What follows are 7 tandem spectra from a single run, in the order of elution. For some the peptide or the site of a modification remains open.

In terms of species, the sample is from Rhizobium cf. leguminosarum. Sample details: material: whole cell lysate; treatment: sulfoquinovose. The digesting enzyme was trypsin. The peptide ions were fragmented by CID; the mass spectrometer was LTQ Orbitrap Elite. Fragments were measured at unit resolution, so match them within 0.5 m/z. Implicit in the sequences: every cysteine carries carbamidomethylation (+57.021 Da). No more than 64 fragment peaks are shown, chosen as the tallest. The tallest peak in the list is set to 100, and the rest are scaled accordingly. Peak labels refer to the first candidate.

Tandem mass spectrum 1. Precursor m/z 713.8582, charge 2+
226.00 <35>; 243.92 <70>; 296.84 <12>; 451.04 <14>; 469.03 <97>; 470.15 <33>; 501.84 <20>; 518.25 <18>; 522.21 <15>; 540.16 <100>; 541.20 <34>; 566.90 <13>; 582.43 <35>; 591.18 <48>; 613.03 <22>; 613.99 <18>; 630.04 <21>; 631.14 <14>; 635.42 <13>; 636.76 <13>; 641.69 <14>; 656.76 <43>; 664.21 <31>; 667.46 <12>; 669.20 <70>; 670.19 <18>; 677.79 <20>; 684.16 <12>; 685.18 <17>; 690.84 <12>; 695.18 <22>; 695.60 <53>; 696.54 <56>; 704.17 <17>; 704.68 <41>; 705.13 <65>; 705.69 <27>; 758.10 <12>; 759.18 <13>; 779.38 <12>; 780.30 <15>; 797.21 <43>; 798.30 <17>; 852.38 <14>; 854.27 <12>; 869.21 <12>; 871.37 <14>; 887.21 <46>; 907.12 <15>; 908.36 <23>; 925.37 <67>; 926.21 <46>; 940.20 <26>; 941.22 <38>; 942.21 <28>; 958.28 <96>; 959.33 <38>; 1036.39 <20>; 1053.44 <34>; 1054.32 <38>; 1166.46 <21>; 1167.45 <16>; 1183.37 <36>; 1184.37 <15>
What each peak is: 243.92 [y2 +PK], 469.03 [y4 +PK], 540.16 [y5 +A], 669.20 [y6 +E], 797.21 [y7 +Q], 925.37 [y8 +Q], 1053.44 [y9 +Q], 591.18 [y10^2 +Q], 656.76 [y11^2 +M], 685.18 [y12^2 +G], 630.04 [b6], 758.10 [b7 +Q], 887.21 [b8 +E], 958.28 [b9 +A], 1183.37 [b11 +PK], 226.00 [y2-H2O], 451.04 [y4-H2O], 522.21 [y5-H2O], 780.30 [y7-NH3], 908.36 [y8-NH3], 1036.39 [y9-NH3], 613.03 [b6-NH3], 869.21 [b8-H2O], 940.20 [b9-H2O], 941.22 [b9-NH3], 704.68 [precursor-H2O^2], 470.15 [y4 13C], 541.20 [y5 13C], 670.19 [y6 13C], 798.30 [y7 13C], 926.21 [y8 13C], 942.21 [b9-NH3 13C], 959.33 [b9 13C], 1184.37 [b11 13C]
Proposed peptide: GGMQQQQEAPKPK
Confidence: 99%

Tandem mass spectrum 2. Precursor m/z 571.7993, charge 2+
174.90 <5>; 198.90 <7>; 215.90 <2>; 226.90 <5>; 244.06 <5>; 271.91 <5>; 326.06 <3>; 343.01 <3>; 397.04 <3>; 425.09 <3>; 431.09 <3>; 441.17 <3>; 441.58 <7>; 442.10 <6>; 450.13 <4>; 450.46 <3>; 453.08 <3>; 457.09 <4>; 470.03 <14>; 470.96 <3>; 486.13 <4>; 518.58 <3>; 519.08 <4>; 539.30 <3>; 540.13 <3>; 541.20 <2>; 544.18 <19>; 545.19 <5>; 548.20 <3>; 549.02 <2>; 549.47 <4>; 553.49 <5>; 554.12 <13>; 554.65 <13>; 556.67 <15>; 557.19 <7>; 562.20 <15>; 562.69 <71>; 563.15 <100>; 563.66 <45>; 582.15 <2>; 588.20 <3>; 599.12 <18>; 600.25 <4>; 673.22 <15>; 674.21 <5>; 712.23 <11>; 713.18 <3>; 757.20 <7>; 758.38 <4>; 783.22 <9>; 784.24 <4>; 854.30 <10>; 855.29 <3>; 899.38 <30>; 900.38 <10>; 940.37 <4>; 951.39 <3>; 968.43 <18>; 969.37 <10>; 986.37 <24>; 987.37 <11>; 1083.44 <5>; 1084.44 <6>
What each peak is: 174.90 [y1 +R], 431.09 [y4 +AAN], 544.18 [y5 +I], 673.22 [y6 +E], 899.38 [y8 +PE], 450.13 [y8^2], 986.37 [y9 +S], 244.06 [b2 +RS], 470.03 [b4 +PE], 599.12 [b5 +E], 712.23 [b6 +I], 783.22 [b7 +A], 854.30 [b8 +A], 968.43 [b9 +N], 343.01 [y3-NH3], 226.90 [b2-NH3], 453.08 [b4-NH3], 582.15 [b5-NH3], 951.39 [b9-NH3], 442.10 [a4], 940.37 [a9], 563.15 [precursor-H2O^2], 470.96 [b4 13C], 545.19 [y5 13C], 600.25 [b5 13C], 674.21 [y6 13C], 713.18 [b6 13C], 855.29 [b8 13C], 900.38 [y8 13C], 987.37 [y9 13C]
Proposed peptide: RSPEEIAANR
Confidence: 99%

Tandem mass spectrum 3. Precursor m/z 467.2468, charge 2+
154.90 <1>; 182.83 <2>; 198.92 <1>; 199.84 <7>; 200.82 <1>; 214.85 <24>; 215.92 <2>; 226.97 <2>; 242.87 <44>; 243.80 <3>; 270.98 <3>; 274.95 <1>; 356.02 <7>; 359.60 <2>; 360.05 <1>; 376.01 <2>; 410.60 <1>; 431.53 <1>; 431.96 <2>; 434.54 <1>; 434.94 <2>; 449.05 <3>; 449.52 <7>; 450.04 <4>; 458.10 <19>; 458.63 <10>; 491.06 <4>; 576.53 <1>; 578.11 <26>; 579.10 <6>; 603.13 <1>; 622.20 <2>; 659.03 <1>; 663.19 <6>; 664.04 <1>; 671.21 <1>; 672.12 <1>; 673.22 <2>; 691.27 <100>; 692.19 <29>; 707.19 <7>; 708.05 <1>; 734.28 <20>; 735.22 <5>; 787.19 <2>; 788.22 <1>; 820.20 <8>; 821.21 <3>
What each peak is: 491.06 [y4], 578.11 [y5 +S], 691.27 [y6 +I], 820.20 [y7 +E], 242.87 [b2 +IE], 356.02 [b3 +I], 787.19 [b7], 214.85 [a2], 458.10 [precursor-H2O^2], 579.10 [y5 13C], 692.19 [y6 13C], 788.22 [b7 13C], 821.21 [y7 13C]
Proposed peptide: IEISDTQK
Confidence: 99%

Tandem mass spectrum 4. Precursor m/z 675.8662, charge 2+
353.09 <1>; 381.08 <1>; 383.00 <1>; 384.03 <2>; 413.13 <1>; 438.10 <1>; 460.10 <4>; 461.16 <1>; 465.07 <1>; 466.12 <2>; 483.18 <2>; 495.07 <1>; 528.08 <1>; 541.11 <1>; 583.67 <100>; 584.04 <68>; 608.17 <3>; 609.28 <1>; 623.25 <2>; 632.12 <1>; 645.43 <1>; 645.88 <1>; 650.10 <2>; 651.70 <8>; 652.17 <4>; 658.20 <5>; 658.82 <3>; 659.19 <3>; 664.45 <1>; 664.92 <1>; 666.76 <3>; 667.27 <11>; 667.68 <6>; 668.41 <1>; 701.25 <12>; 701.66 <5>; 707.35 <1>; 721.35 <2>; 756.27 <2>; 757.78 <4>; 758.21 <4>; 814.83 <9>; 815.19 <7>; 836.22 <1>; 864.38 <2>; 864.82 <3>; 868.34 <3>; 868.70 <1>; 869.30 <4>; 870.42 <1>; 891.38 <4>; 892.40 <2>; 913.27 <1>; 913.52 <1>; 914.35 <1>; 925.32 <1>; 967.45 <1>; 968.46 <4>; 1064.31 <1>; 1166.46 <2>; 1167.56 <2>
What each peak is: 460.10 [y4], 1166.46 [y11], 583.67 [y11^2], 891.38 [b9], 652.17 [y6-H2O], 666.76 [precursor-H2O^2], 461.16 [y4 13C], 892.40 [b9 13C], 1167.56 [y11 13C]
Proposed peptide: AIPGVENPLPSEK
Confidence: 75%

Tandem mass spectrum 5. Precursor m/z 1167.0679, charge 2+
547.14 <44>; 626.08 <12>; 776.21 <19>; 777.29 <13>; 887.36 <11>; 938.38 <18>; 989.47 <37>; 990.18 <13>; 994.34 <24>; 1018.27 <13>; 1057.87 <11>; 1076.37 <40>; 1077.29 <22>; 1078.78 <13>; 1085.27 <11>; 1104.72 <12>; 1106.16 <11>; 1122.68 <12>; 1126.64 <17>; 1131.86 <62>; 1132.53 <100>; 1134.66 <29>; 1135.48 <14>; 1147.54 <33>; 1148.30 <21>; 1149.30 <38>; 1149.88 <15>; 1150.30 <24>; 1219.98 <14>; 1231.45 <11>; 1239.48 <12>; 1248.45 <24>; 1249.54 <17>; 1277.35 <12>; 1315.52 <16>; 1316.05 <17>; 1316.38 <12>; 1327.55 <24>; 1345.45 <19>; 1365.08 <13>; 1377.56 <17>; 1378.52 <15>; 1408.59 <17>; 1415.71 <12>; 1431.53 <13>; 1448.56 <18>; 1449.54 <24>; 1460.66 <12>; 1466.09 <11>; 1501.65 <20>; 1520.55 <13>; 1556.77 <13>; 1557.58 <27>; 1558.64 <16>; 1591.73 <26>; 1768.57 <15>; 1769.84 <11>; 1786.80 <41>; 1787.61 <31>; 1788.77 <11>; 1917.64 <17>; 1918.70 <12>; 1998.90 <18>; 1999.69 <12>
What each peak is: 547.14 [y5], 776.21 [y7 +TQ], 989.47 [y9 +NV], 1076.37 [y10 +S], 1147.54 [y11 +A], 1248.45 [y12 +T], 1377.56 [y13 +E], 1448.56 [y14 +A], 1131.86 [y23^2], 1085.27 [b12], 1557.58 [b17], 1786.80 [b19 +TQ], 1917.64 [b20 +M], 1231.45 [y12-NH3], 1431.53 [y14-NH3], 626.08 [b7-H2O], 938.38 [b11-H2O], 1239.48 [b14-H2O], 1077.29 [y10 13C], 1249.54 [y12 13C], 1378.52 [y13 13C], 1558.64 [b17 13C], 1787.61 [b19 13C], 1918.70 [b20 13C]
Proposed peptide: AEETAAAVAAAETASNVTQMVAAR
Confidence: 90%

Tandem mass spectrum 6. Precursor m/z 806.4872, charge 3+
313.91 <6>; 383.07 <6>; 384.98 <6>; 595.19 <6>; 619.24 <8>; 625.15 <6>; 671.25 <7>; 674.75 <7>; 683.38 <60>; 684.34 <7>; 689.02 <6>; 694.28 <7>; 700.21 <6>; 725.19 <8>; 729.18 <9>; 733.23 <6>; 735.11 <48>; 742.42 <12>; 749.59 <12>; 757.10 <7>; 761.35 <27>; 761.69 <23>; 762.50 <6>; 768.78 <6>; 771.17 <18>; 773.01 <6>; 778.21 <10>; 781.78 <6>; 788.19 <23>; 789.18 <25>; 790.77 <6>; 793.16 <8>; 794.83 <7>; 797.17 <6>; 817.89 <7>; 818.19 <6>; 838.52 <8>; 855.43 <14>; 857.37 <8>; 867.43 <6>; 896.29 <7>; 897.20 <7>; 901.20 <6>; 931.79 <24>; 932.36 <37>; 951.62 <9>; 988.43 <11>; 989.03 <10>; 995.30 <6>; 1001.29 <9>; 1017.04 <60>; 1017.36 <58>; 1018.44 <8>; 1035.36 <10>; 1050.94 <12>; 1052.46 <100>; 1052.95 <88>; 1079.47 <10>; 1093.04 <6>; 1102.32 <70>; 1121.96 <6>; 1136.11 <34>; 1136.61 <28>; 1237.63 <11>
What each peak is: 671.25 [y6], 742.42 [y7 +A], 855.43 [y8 +I], 1237.63 [y12], 619.24 [y12^2], 683.38 [y13^2 +K], 761.35 [y15^2 +GV], 817.89 [y16^2 +I], 932.36 [y18^2 +NN], 988.43 [y19^2 +L], 1017.04 [y20^2 +G], 1052.95 [y21^2 +A], 1102.32 [y22^2 +V], 735.11 [y22^3], 896.29 [b9], 1052.46 [b11 +GV], 781.78 [b16^2], 838.52 [b17^2 +I], 1050.94 [b21^2], 1079.47 [b22^2 +G], 1136.11 [b23^2 +I], 951.62 [y9-NH3], 1093.04 [y22-H2O^2]
Proposed peptide: TLVAGLNNIGVKPDGIIAILQGIK
Confidence: 99%

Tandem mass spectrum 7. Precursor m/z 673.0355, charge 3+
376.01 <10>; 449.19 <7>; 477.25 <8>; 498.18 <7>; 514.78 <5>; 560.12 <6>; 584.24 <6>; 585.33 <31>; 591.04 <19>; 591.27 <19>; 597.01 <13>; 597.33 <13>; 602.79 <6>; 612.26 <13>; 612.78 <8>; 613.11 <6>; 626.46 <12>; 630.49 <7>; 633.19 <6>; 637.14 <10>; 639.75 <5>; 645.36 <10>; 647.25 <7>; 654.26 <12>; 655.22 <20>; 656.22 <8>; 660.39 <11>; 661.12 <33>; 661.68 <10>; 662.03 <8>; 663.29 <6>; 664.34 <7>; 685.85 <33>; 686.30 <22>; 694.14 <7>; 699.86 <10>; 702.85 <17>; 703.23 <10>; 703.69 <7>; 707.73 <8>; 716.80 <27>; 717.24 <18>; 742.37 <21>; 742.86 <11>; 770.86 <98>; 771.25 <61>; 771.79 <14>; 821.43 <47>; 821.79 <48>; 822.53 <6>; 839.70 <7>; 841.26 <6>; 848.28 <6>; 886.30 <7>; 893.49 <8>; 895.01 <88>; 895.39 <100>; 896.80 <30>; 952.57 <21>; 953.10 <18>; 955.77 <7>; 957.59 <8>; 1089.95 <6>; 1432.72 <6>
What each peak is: 585.33 [y5], 612.26 [y11^2], 685.85 [y12^2 +F], 742.37 [y13^2 +L], 770.86 [y14^2 +G], 821.79 [y15^2 +T], 895.01 [y16^2 +F], 597.01 [y16^3], 952.57 [y17^2 +D], 376.01 [b3 +LDF], 477.25 [b4 +T], 647.25 [b6 +GL], 895.39 [b8 +FT], 660.39 [b12^2], 1432.72 [b13 +L], 716.80 [b13^2], 449.19 [a4]
Proposed peptide: LDFTGLFTVMHGLPVTIR
Confidence: 99%